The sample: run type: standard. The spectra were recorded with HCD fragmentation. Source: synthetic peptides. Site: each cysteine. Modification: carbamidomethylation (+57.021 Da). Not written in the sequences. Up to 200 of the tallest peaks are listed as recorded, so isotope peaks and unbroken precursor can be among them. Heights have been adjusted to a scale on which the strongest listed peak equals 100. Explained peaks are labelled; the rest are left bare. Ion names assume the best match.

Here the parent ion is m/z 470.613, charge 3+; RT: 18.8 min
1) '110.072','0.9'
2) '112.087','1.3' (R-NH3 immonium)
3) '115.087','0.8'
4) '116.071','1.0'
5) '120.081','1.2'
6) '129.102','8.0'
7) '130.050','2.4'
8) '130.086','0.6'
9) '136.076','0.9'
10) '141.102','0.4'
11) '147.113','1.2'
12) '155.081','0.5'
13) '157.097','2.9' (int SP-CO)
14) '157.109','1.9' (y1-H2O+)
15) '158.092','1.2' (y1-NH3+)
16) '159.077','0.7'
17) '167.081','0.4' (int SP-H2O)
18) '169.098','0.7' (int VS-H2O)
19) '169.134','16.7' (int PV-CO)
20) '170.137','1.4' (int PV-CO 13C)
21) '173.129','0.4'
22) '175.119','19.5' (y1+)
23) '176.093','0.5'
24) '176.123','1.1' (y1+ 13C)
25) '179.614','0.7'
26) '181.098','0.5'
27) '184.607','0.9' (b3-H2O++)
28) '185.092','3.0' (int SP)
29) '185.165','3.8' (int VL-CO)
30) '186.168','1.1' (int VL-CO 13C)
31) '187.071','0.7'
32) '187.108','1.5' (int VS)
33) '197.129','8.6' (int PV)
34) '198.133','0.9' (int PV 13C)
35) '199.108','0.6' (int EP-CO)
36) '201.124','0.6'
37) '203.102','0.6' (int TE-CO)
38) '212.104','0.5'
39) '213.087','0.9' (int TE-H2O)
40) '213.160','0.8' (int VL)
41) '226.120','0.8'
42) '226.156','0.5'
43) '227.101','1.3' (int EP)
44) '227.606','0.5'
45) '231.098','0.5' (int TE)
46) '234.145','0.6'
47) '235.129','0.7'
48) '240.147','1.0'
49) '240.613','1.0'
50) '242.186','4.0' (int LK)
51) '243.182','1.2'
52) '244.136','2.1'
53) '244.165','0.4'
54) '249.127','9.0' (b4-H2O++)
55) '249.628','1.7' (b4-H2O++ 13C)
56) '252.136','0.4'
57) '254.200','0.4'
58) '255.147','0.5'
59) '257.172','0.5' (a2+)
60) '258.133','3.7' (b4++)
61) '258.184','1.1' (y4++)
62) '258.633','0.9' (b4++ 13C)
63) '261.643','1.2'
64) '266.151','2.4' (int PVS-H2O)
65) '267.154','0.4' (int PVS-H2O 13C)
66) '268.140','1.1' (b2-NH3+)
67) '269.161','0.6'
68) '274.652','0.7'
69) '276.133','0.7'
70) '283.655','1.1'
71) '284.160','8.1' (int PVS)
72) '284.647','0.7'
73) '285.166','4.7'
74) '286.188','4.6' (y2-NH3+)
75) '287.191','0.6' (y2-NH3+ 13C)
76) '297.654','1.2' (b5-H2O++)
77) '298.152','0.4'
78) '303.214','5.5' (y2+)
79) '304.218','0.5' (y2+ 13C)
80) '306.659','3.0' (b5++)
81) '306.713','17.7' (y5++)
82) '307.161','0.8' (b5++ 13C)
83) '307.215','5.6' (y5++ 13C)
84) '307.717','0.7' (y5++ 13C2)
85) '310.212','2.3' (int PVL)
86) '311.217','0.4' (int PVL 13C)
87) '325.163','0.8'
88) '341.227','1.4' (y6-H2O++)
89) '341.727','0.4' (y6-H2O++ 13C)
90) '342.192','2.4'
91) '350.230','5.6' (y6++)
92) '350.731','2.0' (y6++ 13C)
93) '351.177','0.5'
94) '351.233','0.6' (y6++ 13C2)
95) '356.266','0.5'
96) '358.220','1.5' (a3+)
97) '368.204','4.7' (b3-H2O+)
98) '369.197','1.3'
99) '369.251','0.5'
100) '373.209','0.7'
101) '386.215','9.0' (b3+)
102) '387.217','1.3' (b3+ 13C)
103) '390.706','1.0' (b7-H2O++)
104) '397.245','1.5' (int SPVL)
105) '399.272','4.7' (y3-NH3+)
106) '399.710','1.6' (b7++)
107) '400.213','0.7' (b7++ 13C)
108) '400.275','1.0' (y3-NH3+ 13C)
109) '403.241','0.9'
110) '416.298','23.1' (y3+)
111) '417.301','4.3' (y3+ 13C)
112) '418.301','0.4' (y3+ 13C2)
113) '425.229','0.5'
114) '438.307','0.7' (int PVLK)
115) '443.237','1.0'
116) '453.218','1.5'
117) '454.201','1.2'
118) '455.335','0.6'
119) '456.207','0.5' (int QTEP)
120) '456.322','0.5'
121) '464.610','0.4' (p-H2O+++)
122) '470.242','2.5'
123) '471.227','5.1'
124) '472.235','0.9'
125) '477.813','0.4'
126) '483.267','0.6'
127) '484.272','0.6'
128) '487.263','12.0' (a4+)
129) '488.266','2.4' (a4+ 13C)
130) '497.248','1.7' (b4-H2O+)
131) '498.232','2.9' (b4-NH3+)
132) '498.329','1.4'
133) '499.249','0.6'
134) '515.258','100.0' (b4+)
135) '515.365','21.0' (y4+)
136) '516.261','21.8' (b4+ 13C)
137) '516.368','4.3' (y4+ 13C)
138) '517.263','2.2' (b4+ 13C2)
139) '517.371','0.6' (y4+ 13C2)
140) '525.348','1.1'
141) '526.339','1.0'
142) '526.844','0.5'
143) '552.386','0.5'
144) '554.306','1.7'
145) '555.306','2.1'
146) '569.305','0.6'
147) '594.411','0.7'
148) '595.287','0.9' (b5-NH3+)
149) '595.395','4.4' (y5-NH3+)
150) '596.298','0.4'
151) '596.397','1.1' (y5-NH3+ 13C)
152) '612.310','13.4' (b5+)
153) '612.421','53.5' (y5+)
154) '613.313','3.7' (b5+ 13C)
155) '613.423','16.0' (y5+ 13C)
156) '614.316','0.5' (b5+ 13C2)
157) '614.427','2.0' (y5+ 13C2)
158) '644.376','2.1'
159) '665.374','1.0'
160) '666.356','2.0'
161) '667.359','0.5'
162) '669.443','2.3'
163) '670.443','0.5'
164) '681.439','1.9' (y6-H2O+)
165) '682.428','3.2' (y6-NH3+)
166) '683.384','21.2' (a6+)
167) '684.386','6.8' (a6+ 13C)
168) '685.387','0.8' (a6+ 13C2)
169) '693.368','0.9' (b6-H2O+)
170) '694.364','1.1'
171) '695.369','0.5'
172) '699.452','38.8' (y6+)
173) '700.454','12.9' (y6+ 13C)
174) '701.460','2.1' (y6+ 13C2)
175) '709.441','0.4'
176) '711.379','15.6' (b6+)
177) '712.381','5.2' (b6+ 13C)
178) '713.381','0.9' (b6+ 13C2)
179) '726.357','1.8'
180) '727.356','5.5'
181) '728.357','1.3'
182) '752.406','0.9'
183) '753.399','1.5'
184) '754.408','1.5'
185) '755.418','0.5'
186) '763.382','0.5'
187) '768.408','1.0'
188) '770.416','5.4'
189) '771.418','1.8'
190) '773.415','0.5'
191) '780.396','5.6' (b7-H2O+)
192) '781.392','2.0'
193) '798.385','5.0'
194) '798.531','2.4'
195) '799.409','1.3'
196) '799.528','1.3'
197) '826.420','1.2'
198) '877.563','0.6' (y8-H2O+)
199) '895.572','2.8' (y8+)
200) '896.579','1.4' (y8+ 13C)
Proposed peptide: RQTEPVSPVLKR (prob. 0.99)
Calculated monoisotopic mass: 1408.8150 Da
Residues the ladder does not order: R1-T3